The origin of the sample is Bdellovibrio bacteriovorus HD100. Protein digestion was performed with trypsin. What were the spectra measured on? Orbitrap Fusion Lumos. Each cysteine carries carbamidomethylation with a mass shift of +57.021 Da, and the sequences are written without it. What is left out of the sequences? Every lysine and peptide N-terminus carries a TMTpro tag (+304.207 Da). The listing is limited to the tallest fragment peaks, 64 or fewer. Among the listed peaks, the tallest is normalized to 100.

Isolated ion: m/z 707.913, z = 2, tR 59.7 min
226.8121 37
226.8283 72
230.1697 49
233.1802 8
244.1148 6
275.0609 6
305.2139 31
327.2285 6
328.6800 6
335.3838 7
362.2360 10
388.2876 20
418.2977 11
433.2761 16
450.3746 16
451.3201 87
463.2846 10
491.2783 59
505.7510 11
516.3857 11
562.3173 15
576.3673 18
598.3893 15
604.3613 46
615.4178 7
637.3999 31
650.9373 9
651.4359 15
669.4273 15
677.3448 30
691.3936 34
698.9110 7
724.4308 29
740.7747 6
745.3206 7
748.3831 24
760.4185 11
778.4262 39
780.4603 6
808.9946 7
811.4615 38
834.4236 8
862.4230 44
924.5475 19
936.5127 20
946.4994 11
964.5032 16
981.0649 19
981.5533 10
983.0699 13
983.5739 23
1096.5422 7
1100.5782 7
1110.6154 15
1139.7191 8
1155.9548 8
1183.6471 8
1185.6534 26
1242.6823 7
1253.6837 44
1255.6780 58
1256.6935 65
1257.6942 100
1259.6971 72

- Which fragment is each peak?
  y1+ (451.32), y2+ (637.40), y3+ (724.43), y4+ (811.46), y5+ (924.55), b1+ (362.24), b2+ (491.28), b3+ (604.36), b4+ (691.39), b5+ (778.43), b6+ (964.50), b5-H2O+ (760.42), b6-H2O+ (946.50), a2+ (463.28), a3+ (576.37), a6+ (936.51), precursor-H2O++ (698.91), whole tag (305.21)

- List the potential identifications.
  GEISSWK
Confidence: secure

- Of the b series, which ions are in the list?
  b1, b2, b3, b4, b5 and b6.

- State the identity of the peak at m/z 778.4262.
  m/z: 778.4262 | Ion: b5+ | Description: the first 5 residues (GEISS), charge 1+

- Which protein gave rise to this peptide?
  2-methylcitrate dehydratase (Bd2500, Q6MKA6), residues 211 to 217.

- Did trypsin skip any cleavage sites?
  No site was missed.